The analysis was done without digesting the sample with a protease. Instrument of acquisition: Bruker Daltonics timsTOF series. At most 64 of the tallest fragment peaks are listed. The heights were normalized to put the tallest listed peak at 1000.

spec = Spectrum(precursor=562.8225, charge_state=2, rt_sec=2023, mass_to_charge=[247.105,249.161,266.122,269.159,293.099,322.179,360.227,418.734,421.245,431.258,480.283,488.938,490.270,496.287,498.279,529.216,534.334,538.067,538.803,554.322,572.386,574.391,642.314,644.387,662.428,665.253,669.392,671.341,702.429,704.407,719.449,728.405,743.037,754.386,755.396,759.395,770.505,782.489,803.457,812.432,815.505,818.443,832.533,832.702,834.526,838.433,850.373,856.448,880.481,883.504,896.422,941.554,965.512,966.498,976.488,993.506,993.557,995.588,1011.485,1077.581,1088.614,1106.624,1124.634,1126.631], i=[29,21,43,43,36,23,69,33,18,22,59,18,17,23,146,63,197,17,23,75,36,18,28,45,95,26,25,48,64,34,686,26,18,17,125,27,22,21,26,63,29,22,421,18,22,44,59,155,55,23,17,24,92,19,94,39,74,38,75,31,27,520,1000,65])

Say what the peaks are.
322.179 (y_2), 421.245 (y_3), 534.334 (y_4), 662.428 (y_5), 719.449 (y_6), 360.227 (y_6^2), 832.533 (y_7), 995.588 (y_8), 803.457 (b_7), 480.283 (b_8^2), 702.429 (y_6-NH3), 815.505 (y_7-NH3), 941.554 (b_8-H2O), 1124.634 (precursor)

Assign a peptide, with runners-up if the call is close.
EYLGKLVRF
Confidence: 99%
Other possibilities: none found

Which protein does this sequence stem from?
S-adenosylmethionine-dependent nucleotide dehydratase RSAD2 (RSAD2, Q8WXG1), residues 134 to 142.

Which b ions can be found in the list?
b7 and b8.

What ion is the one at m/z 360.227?
That's y_6^2 at m/z 360.227, in other words the last 6 residues (GKLVRF), charge 2+.